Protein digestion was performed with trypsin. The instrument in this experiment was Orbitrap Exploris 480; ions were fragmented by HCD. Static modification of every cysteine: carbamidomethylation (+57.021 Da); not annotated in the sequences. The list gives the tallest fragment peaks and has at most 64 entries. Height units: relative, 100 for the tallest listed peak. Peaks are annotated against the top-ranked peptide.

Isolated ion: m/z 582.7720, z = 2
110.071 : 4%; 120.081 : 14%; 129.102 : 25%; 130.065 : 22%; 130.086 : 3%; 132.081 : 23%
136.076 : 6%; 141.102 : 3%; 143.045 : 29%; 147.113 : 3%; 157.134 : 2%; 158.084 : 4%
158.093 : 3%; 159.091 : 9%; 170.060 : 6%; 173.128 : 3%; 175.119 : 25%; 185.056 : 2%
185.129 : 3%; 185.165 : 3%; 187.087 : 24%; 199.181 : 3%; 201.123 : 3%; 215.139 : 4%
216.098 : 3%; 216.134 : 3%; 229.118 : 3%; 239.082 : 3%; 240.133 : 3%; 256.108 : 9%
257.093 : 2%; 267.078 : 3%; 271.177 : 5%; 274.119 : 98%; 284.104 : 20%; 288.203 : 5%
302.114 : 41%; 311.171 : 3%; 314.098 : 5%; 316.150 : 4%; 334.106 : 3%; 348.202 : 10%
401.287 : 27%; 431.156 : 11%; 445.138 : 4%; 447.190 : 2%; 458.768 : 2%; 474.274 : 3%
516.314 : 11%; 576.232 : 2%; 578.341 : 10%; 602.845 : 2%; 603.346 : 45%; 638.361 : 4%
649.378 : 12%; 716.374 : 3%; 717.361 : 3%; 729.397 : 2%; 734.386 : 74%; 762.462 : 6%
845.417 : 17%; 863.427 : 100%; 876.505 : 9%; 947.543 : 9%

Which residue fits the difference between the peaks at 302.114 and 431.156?
Observed 129.042, residue mass 129.043, matched to glutamate (E).

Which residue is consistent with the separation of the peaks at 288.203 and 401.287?
The difference is 113.084, which corresponds to leucine or isoleucine (L/I), residue mass 113.084.

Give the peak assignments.
y7 (863.427) | a2 (274.119) | y6 (734.386) | y5 (603.346) | b2 (302.114) | y3 (401.287) | y1 (175.119) | b2-H2O (284.104) | y7-H2O (845.417) | b3 (431.156) | y4 (516.314) | Imm-W (159.091) | y2 (288.203) | y2-NH3 (271.177) | internal-SDL (316.150) | internal-DL-CO (201.123) | internal-MSD (334.106) | y6-H2O (716.374) | y6-NH3 (717.361) | y1-NH3 (158.093) | internal-DL (229.118) | internal-MSDL (447.190)

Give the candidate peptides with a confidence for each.
#1 DWEMSDLIR - 99%

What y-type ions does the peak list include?
y1, y2, y3, y4, y5, y6 and y7.

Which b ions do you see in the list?
b2 and b3.

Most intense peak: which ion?
m/z 863.427: y7, the last 7 residues (EMSDLIR), charge 1+.

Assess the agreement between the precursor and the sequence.
The m/z should be 582.7713 in theory, so the error is +1.1 ppm.